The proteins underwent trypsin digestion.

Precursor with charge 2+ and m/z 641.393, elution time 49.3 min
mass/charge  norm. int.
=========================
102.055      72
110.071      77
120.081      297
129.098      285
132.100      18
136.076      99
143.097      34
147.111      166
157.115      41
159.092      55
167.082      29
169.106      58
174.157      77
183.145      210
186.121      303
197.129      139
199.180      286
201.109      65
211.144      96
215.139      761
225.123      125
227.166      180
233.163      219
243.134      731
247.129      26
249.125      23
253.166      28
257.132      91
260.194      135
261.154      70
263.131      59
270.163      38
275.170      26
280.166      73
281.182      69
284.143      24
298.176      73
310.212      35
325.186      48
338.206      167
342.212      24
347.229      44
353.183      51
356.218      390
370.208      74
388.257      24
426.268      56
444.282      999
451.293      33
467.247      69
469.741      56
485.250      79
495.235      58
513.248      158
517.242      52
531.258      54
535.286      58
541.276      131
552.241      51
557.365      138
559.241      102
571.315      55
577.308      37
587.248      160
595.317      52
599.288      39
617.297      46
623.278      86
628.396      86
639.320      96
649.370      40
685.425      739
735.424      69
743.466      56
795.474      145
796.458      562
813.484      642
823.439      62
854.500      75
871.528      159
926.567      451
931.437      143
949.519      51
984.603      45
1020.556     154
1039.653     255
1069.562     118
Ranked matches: {"EILIQGALPSIK": "99%"}
Elemental formula: C59H104N14O17 | Calculated mass: 1280.7704 Da | Explained intensity: 55%
Marked peaks: 147.111 (y1); 260.194 (y2); 347.229 (y3); 444.282 (y4); 557.365 (y5); 685.425 (y7); 813.484 (y8); 926.567 (y9); 1039.653 (y10); 243.134 (b2); 356.218 (b3); 426.268 (y4-H2O); 795.474 (y8-H2O); 796.458 (y8-NH3); 225.123 (b2-H2O); 338.206 (b3-H2O); 451.293 (b4-H2O); 102.055 (a1); 215.139 (a2); 211.144 (internal LP); 280.166 (internal LPS-H2O); 298.176 (internal LPS); 370.208 (internal IQGA)